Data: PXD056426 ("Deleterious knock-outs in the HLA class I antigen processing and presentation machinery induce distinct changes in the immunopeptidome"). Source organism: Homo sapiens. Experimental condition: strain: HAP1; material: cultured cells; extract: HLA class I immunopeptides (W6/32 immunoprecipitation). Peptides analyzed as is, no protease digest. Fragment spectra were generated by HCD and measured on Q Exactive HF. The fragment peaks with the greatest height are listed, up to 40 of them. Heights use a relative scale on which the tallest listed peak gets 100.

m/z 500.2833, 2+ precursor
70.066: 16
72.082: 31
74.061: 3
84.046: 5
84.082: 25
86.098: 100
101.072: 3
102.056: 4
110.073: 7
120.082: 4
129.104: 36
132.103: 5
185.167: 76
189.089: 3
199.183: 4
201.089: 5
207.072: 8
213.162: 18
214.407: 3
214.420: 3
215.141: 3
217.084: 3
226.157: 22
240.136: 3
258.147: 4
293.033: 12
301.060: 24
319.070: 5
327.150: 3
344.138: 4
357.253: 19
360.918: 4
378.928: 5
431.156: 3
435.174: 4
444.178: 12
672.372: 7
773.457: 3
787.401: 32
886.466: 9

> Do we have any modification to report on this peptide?
No, there is none to report.

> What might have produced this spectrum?
LVDSNNPKI
ID confidence: 99%

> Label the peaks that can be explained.
70.066	imm(P)
72.082	imm(V)
84.082	imm(K-NH3)
86.098	imm(L/I)
132.103	y1
185.167	a2
213.162	b2
226.157	internal PK
357.253	y3
431.156	internal DSNN
672.372	y6
787.401	y7
886.466	y8